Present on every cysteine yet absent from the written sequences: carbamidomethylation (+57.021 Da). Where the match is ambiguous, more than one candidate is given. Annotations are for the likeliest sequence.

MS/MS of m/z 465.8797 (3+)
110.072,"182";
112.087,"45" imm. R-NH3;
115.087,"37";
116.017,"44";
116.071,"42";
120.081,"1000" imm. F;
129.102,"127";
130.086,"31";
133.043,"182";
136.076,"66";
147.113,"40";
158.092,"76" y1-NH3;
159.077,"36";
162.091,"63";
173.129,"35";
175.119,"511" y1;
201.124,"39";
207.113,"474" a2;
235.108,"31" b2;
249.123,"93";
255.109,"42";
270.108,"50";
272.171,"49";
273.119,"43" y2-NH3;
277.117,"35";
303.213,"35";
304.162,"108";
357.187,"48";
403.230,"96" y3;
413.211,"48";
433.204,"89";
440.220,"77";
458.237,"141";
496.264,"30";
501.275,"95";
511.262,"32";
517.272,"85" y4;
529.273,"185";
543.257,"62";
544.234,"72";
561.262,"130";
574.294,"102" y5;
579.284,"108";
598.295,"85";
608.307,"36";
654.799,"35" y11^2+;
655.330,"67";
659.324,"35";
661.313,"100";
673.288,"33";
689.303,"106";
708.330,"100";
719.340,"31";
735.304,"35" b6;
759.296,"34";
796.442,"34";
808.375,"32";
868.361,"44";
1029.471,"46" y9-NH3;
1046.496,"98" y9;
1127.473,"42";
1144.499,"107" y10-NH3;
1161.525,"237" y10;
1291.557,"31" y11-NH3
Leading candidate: SFDRDNSGNIDR, almost certain, 99%
PTMs: none
Calculated monoisotopic mass: 1394.6175 Da
Cleavages seen: 8 of 11
Precursor neutral mass: 1394.617 Da

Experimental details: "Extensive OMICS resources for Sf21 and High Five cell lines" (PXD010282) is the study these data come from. Species listed for the study: Spodoptera frugiperda and Trichoplusia ni. Experimental condition: strain: Sf21; material: cells; extract: tryptic peptides, high pH reversed-phase prefractionated; method: MaxQuant Andromeda peak list, HCD FTMS. The proteins had been digested by trypsin. The software merged each recognised isotope cluster into one peak at charge 1.